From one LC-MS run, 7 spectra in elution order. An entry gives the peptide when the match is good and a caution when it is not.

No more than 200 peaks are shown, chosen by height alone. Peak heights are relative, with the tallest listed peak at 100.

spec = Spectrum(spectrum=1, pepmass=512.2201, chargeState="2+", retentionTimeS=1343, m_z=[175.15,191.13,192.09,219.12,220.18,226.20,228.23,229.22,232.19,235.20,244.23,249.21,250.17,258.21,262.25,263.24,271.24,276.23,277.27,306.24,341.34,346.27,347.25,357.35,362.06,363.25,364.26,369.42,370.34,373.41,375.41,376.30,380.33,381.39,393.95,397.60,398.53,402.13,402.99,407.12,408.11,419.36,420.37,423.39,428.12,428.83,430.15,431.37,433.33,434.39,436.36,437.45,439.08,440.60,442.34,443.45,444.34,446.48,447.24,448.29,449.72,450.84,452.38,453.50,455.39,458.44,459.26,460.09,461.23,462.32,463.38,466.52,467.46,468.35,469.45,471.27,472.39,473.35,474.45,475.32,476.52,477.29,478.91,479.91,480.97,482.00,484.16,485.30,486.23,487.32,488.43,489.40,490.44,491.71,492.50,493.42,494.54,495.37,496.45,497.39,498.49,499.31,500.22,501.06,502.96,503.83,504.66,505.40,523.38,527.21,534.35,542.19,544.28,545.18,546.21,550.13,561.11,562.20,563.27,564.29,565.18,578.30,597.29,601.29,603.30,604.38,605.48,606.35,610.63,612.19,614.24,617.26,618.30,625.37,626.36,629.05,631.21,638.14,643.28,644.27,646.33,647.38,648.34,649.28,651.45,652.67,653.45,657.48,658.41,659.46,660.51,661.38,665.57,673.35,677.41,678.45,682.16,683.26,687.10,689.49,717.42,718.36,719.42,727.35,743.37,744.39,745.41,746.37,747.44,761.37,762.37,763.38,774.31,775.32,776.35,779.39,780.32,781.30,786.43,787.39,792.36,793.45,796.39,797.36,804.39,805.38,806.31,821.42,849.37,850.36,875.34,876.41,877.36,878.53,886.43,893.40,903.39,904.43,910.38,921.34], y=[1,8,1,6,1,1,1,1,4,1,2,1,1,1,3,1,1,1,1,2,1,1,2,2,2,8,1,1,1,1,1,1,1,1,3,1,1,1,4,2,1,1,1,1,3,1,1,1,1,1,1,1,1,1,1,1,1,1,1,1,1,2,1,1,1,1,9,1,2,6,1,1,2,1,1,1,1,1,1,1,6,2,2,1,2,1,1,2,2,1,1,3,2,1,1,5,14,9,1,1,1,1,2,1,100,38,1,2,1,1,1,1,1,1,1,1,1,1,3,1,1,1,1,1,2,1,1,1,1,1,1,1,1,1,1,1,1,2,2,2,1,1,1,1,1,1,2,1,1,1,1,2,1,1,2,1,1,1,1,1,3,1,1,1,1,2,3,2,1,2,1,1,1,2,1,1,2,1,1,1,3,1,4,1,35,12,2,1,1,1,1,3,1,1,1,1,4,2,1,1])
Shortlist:
  C[+71.0371]GDNTVMGR (confidence 0.65)
  anything else (confidence 0.35)
Peak identities:
347.25 → b3
363.25 → y3
364.26 → y3 isotope
461.23 → b4
462.32 → y4
463.38 → y4 isotope
502.96 → prec-H2O²⁺
563.27 → y5
564.29 → y5 isotope
643.28 → b6-H2O
677.41 → y6
678.45 → y6 isotope

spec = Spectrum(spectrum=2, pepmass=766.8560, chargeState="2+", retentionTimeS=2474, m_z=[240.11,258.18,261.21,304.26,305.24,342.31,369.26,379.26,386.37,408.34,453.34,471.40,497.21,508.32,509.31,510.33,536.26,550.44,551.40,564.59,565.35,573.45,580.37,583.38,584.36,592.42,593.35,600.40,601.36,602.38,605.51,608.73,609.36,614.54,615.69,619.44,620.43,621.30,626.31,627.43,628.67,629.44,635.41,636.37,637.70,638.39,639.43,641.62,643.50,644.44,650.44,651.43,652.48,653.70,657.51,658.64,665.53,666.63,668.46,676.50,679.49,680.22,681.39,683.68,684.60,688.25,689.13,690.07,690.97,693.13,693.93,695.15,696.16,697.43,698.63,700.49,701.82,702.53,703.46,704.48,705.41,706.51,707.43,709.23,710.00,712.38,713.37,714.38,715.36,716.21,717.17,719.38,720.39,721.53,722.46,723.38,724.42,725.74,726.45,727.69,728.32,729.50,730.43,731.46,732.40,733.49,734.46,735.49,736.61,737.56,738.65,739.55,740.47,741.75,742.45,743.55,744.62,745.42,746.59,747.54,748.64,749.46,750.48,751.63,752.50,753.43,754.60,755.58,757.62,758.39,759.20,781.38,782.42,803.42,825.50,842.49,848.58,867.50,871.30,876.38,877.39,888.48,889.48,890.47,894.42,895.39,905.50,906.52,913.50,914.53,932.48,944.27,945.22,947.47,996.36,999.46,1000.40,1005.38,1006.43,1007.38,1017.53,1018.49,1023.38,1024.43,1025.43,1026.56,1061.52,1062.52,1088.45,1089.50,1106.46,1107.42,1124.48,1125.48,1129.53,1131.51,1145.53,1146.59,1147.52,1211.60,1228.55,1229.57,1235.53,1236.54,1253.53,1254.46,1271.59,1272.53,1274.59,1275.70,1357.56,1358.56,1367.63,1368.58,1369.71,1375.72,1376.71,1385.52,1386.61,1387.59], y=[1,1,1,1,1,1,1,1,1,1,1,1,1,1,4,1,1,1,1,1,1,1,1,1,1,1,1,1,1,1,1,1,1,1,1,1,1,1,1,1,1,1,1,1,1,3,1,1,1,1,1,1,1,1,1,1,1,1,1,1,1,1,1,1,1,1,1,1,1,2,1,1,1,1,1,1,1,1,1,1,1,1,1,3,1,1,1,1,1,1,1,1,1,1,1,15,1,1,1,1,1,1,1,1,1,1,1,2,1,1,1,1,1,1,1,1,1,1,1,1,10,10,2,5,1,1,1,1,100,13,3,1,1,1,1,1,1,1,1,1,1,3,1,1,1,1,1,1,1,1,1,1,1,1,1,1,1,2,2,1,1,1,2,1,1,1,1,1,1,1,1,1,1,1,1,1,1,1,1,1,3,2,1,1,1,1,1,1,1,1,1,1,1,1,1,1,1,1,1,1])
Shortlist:
  EQEQEHLETFNK as its M+1 isotope (confidence 0.99)
Monoisotopic mass: 1530.6951 Da | Bonds covered: 4 of 11
Peak identities:
509.31 → y4
510.33 → y4 isotope
638.39 → y5
639.43 → y5 isotope
751.63 → y6
752.50 → y6 isotope
757.62 → prec-H2O²⁺
888.48 → y7
889.48 → y7 isotope
1005.38 → b8-H2O
1006.43 → b8-H2O isotope
1023.38 → b8
1024.43 → b8 isotope

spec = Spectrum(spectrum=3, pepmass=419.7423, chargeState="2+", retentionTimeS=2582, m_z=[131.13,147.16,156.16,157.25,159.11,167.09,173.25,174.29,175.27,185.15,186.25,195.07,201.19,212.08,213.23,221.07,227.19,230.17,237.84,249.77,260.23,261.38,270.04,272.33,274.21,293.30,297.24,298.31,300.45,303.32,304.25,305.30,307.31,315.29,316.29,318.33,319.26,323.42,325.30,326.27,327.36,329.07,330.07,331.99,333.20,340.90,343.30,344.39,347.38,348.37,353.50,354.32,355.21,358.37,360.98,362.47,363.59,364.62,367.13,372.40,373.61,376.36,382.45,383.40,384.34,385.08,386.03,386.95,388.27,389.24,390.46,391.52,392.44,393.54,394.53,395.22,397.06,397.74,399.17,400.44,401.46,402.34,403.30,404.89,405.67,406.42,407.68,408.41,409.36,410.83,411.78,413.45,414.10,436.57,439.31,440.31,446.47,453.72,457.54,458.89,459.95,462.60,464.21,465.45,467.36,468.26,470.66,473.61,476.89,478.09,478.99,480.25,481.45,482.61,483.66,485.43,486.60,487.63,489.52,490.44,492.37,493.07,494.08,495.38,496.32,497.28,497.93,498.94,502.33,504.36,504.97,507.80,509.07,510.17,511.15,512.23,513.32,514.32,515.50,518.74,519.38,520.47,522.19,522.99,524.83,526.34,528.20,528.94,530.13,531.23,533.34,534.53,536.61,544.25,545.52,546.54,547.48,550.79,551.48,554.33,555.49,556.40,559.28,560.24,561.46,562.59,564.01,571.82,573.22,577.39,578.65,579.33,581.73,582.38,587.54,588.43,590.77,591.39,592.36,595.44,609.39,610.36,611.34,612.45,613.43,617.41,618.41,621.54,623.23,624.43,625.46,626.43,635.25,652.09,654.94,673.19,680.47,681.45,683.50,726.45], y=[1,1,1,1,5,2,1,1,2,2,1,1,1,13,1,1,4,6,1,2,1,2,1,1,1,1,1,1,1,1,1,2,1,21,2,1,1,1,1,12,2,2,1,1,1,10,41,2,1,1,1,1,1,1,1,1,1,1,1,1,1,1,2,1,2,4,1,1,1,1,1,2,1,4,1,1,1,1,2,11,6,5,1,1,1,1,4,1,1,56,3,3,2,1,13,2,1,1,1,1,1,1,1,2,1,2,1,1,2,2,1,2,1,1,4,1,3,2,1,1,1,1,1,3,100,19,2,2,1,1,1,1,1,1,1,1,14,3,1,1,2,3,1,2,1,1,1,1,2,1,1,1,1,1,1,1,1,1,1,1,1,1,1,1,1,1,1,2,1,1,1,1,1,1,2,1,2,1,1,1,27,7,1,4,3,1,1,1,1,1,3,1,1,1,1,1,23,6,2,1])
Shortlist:
  ASAIGIVAH (confidence 0.99)
Monoisotopic mass: 837.4709 Da | Bonds covered: 8 of 8
Peak identities:
159.11 → b2
212.08 → b3-H2O
227.19 → y2
230.17 → b3
315.29 → a4
326.27 → y3
340.90 → y7²⁺
343.30 → b4
384.34 → y8²⁺
400.44 → b5
410.83 → prec-H2O²⁺
439.31 → y4
440.31 → y4 isotope
495.38 → b6-H2O
496.32 → y5
497.28 → y5 isotope
513.32 → b6
514.32 → b6 isotope
609.39 → y6
610.36 → y6 isotope
612.45 → b7
680.47 → y7
681.45 → y7 isotope
683.50 → b8

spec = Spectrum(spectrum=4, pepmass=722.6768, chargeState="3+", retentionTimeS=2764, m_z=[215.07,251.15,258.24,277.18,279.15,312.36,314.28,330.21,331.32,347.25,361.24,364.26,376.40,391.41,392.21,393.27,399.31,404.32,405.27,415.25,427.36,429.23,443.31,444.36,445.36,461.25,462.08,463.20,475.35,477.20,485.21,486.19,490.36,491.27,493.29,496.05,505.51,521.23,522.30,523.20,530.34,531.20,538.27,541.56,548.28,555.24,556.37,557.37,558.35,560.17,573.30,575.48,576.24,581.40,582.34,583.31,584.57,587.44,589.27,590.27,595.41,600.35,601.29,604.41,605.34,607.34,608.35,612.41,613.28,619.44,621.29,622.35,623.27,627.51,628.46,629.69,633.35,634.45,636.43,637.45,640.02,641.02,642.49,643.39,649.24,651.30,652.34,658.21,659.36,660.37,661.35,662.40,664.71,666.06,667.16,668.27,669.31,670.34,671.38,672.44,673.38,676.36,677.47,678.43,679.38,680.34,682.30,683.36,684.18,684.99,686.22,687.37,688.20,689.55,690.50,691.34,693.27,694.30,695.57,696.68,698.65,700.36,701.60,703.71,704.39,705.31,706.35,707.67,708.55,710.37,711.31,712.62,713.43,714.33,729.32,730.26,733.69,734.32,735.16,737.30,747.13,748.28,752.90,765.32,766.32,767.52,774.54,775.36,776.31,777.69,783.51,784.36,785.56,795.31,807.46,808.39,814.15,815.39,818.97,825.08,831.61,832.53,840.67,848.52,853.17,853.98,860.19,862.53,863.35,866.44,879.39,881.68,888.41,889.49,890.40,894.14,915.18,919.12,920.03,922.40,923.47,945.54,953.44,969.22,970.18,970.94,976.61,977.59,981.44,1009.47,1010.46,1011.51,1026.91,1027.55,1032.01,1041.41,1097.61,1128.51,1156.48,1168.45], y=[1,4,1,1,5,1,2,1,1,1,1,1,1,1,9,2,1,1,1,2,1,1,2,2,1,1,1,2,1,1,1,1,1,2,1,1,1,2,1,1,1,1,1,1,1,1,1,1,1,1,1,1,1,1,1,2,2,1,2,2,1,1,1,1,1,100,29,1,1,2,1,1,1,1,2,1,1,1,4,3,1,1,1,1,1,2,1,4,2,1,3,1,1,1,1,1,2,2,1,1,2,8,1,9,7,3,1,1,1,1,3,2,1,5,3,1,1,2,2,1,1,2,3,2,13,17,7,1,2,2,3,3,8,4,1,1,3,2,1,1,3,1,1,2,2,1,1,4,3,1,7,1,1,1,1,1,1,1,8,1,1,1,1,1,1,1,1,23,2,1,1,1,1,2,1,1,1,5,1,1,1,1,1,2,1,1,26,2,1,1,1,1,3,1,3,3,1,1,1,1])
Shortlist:
  LTDISAVN[+0.9840]GETDSKTGNSNNK (confidence 0.85)
  LTDISAVNGETDSKTGNSNN[+0.9840]K (confidence 0.05)
Monoisotopic mass: 2165.0084 Da | Bonds covered: 6 of 20
Peak identities (first sequence):
607.34 → y18-H2O³⁺ or y18-NH3³⁺
676.36 → y13²⁺
783.51 → y15²⁺
818.97 → y16²⁺
862.53 → y8 or y17²⁺
919.12 → y18²⁺
976.61 → y19²⁺
1026.91 → y20²⁺

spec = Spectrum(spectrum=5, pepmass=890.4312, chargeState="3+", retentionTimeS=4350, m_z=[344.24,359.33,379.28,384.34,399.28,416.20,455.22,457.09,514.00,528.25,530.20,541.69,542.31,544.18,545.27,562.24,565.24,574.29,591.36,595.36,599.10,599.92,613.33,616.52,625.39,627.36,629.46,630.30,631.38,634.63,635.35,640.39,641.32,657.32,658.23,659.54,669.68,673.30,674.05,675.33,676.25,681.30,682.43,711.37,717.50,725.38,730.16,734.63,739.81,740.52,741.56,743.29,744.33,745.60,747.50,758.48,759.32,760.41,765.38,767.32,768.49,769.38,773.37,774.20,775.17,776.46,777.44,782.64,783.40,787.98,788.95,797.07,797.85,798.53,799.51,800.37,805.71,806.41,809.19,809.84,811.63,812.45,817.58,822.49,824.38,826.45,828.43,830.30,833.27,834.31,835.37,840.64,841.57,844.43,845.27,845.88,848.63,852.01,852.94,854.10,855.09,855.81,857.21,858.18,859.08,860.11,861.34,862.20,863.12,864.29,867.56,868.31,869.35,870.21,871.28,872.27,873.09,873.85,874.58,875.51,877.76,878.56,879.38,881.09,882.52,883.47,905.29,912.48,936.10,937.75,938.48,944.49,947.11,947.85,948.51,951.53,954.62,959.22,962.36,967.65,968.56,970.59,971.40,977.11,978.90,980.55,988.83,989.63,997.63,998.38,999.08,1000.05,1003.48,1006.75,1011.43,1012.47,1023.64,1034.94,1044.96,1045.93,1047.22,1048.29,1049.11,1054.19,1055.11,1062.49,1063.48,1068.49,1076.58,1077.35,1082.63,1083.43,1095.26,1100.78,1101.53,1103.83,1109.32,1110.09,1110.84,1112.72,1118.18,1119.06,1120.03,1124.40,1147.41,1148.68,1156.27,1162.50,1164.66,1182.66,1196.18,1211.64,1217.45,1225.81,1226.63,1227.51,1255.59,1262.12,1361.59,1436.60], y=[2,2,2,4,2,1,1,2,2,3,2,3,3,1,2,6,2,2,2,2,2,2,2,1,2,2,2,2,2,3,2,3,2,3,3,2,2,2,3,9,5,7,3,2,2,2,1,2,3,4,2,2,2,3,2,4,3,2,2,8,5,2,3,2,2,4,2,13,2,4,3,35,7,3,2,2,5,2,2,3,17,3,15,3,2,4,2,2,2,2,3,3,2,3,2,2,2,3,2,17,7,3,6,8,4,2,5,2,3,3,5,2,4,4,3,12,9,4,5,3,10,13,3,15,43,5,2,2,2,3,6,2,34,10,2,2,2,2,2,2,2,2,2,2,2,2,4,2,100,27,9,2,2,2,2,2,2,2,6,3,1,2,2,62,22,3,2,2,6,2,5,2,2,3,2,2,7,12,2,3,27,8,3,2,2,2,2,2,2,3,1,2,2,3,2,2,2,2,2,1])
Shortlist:
  FASQQLTEGNPNIADLSDTHRPTR as its M+1 isotope (confidence 0.45)
  FASQQLTEGNPN[+0.9840]IADLSDTHRPTR (confidence 0.15)
  FASQQLTEGN[+0.9840]PNIADLSDTHRPTR (confidence 0.15)
  anything else (confidence 0.25)
Peak identities (first sequence):
562.24 → b5
675.33 → b6
676.25 → b6 isotope
767.32 → y6
768.49 → y6 isotope
776.46 → b7
777.44 → b7 isotope
782.64 → y21-H2O³⁺
797.07 → y14²⁺
811.63 → y22-H2O³⁺
817.58 → y22³⁺
854.10 → y15²⁺
882.52 → y7 or y16²⁺
947.11 → y17²⁺
962.36 → b9
997.63 → y18²⁺
1054.19 → y19²⁺
1076.58 → b10
1082.63 → y9
1083.43 → y9 isotope
1118.18 → y20²⁺

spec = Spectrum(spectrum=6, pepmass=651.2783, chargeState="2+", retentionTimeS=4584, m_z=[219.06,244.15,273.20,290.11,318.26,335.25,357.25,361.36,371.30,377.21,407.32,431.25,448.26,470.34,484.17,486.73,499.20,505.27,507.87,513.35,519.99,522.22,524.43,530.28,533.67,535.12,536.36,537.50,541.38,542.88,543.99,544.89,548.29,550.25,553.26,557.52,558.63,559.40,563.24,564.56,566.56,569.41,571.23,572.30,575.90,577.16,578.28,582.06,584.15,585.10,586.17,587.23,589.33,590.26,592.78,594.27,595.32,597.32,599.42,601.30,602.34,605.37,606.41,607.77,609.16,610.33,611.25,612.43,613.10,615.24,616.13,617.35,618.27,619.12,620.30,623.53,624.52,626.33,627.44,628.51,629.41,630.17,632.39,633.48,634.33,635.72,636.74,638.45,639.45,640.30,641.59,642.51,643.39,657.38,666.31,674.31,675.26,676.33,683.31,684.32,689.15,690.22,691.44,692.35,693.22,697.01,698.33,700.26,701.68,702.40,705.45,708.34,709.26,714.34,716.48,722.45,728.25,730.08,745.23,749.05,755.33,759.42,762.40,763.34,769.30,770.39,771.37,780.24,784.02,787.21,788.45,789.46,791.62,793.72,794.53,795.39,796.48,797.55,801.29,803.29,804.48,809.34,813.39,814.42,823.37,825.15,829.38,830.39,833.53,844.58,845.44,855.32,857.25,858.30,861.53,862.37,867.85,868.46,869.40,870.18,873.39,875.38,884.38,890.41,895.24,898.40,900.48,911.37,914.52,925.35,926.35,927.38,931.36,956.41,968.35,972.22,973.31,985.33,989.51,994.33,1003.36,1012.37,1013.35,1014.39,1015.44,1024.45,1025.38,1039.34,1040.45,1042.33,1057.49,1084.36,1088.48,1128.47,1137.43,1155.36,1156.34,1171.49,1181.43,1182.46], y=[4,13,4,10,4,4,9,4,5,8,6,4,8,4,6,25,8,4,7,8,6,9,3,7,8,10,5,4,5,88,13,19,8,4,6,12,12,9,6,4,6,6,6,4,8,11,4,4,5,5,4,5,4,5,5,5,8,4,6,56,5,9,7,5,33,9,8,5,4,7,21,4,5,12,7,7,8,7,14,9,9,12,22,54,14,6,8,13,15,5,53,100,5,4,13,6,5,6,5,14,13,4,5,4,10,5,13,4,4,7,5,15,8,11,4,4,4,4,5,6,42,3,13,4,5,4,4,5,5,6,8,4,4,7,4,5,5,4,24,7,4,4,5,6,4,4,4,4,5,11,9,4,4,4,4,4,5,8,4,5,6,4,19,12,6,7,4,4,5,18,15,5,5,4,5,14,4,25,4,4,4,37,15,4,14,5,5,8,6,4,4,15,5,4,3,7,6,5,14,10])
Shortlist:
  C[+71.0371]DSGC[+57.0215]VSDFIK (confidence 0.70)
  anything else (confidence 0.30)
Peak identities:
290.11 → b2
522.22 → y4
609.16 → y5
610.33 → y5 isotope
642.51 → prec-H2O²⁺
693.22 → b6
708.34 → y6
709.26 → y6 isotope
780.24 → b7
895.24 → b8
925.35 → y8
1012.37 → y9
1013.35 → y9 isotope
1042.33 → b9
1155.36 → b10
1156.34 → b10 isotope

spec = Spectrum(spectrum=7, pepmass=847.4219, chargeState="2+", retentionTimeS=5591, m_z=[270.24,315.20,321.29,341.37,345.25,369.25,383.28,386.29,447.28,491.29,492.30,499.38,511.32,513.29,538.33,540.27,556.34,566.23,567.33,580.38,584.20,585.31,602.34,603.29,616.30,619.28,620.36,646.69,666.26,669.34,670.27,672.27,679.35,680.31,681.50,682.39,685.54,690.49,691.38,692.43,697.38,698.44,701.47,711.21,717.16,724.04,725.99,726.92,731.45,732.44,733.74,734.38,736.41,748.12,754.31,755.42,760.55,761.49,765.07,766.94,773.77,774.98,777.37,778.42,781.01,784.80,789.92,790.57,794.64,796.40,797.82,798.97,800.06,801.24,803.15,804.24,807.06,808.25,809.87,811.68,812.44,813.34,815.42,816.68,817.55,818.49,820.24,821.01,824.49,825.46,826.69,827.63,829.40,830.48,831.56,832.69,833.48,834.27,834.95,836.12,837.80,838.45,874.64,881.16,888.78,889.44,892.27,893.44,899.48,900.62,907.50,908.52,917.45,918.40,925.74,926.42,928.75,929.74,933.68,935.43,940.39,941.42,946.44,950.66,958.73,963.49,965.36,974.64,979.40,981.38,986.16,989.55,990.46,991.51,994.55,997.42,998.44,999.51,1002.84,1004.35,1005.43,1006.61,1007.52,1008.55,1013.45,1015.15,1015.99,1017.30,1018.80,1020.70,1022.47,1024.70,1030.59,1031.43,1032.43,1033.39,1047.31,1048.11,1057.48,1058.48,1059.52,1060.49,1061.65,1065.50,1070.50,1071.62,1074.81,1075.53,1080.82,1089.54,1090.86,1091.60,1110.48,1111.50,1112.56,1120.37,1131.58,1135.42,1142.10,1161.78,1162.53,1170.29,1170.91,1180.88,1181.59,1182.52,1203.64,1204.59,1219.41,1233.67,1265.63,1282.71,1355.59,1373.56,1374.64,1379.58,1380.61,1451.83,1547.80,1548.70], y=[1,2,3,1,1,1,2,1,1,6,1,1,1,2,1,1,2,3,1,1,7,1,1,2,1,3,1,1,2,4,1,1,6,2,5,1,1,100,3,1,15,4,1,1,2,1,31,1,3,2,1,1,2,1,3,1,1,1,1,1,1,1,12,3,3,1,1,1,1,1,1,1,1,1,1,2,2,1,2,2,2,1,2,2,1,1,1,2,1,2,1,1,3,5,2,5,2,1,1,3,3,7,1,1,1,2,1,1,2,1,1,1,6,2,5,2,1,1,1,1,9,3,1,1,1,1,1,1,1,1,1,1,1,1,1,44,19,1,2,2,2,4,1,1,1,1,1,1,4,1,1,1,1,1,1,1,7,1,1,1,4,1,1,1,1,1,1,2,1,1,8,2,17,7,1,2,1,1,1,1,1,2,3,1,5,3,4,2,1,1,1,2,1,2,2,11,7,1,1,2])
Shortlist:
  GWAPTAIGYSAQGLC[+71.0371]K (confidence 0.90)
Monoisotopic mass: 1692.8294 Da | Bonds covered: 10 of 15
Peak identities:
315.20 → b3
321.29 → y2
491.29 → y4
492.30 → y4 isotope
566.23 → b6-H2O
567.33 → b6-H2O isotope
584.20 → b6
585.31 → b6 isotope
619.28 → y5
620.36 → y5 isotope
669.34 → a7
679.35 → b7-H2O
680.31 → b7-H2O isotope
690.49 → y6 or y13²⁺
697.38 → b7
698.44 → b7 isotope
725.99 → y14²⁺
736.41 → b8-H2O
754.31 → b8
755.42 → b8 isotope
777.37 → y7
778.42 → y7 isotope
838.45 → prec-H2O²⁺
899.48 → b9-H2O
900.62 → b9-H2O isotope
917.45 → b9
918.40 → b9 isotope
940.39 → y8
941.42 → y8 isotope
997.42 → y9
998.44 → y9 isotope
1110.48 → y10
1111.50 → y10 isotope
1181.59 → y11
1182.52 → y11 isotope
1203.64 → b12
1204.59 → b12 isotope
1373.56 → b14
1374.64 → b14 isotope
1379.58 → y13
1380.61 → y13 isotope

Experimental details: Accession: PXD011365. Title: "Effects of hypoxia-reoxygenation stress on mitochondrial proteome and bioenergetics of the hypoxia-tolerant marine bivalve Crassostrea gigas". The material is from Magallana gigas. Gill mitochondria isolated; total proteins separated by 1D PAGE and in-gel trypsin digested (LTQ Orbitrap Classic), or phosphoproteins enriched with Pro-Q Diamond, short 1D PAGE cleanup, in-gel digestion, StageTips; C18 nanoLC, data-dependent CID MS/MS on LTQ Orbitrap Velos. The sample: material: gill mitochondria; extract: phosphoprotein-enriched mitochondrial proteins. The proteins were cleaved with trypsin. Fragmentation was carried out by CID. Fragment tolerance: 0.5 m/z.